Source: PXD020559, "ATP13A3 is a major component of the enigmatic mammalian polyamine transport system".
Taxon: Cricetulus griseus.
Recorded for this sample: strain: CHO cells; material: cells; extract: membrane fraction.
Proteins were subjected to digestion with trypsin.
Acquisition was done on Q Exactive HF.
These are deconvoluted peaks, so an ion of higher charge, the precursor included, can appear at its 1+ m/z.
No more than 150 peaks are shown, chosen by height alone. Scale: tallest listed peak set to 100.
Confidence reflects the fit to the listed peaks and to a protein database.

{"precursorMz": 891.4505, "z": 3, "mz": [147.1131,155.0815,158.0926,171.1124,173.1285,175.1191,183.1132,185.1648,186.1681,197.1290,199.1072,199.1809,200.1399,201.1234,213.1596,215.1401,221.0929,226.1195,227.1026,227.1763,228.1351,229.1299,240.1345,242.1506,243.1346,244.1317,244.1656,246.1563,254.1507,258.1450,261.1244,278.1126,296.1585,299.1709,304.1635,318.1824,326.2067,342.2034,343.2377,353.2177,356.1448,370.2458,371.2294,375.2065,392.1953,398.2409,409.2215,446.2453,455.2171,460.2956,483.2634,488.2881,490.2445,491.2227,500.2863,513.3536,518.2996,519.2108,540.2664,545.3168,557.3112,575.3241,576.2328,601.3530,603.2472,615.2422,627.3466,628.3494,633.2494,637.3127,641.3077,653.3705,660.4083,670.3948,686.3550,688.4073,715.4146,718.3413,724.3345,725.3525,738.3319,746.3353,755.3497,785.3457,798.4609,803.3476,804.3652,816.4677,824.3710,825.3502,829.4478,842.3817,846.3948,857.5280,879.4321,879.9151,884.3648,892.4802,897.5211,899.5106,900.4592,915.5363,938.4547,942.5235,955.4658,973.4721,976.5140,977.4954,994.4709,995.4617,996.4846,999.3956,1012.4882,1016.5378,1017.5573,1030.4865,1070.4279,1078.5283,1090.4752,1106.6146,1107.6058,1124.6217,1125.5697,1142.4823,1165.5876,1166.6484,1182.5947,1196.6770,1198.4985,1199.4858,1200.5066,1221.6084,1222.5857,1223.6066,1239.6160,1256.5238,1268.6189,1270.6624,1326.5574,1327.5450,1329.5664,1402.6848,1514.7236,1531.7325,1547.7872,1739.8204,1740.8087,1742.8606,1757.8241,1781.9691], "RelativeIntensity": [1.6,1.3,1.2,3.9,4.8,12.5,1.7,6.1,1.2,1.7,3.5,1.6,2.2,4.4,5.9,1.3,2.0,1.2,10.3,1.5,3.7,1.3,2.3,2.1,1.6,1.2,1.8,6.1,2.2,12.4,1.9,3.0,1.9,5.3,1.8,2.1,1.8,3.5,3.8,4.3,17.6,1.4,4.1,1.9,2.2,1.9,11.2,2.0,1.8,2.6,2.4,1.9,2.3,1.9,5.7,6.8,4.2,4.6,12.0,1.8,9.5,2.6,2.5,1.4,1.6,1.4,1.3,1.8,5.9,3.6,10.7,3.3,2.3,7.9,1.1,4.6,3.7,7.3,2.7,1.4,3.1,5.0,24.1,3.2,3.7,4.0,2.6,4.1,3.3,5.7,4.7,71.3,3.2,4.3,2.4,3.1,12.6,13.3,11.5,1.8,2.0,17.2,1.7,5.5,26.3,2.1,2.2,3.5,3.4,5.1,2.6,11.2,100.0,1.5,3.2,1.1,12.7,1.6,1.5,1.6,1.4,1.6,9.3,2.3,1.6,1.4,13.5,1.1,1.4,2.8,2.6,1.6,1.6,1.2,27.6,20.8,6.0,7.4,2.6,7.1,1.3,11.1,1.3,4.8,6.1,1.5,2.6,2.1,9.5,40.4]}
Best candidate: SLGLFGIQVPEEYGGLGLSNTMYAR
Match probability: 0.99
Modified residues: none | Calculated mass: 2671.3316 Da | Precursor error: -0.7 ppm | Cleavages seen: 22 of 24 | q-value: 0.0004
Fragment ions: 158.09 [y1-NH3], 171.11 [internal LG], 173.13 [a2], 175.12 [y1], 183.11 [b2-H2O], 197.13 [internal VP], 199.11 [internal PE-CO], 200.14 [internal QV-CO], 201.12 [b2], 221.09 [internal YG], 227.10 [internal PE], 228.14 [internal QV], 229.13 [y2-NH3], 240.13 [b3-H2O], 242.15 [internal IQ], 246.16 [y2], 258.15 [b3], 278.11 [internal YGG], 299.17 [internal GIQ], 318.18 [internal GLF], 353.22 [b4-H2O], 356.14 [internal PEE], 371.23 [b4], 392.20 [y3-NH3], 398.24 [internal GIQV], 409.22 [y3], 455.22 [internal VPEE], 500.29 [b5-H2O], 518.30 [b5], 519.21 [internal PEEY], 540.27 [y4], 557.31 [b6-H2O], 575.32 [b6], 576.23 [internal PEEYG], 633.25 [internal PEEYGG], 641.31 [y5], 660.41 [a7], 670.39 [b7-H2O], 688.41 [b7], 738.33 [y6-NH3], 755.35 [y6], 798.46 [b8-H2O], 816.47 [b8], 824.37 [y7-H2O], 825.35 [y7-NH3], 842.38 [y7], 897.52 [b9-H2O], 915.54 [b9], 938.45 [y8-NH3], 955.47 [y8], 994.47 [y9-H2O], 995.46 [y9-NH3], 1012.49 [y9], 1124.62 [b11-NH3], 1125.57 [y10], 1165.59 [y11-NH3], 1182.59 [y11], 1221.61 [y12-H2O], 1222.59 [y12-NH3], 1239.62 [y12], 1270.66 [b12], 1402.68 [y13], 1514.72 [y14-NH3], 1531.73 [y14], 1547.79 [b15], 1739.82 [y16-H2O], 1740.81 [y16-NH3], 1757.82 [y16]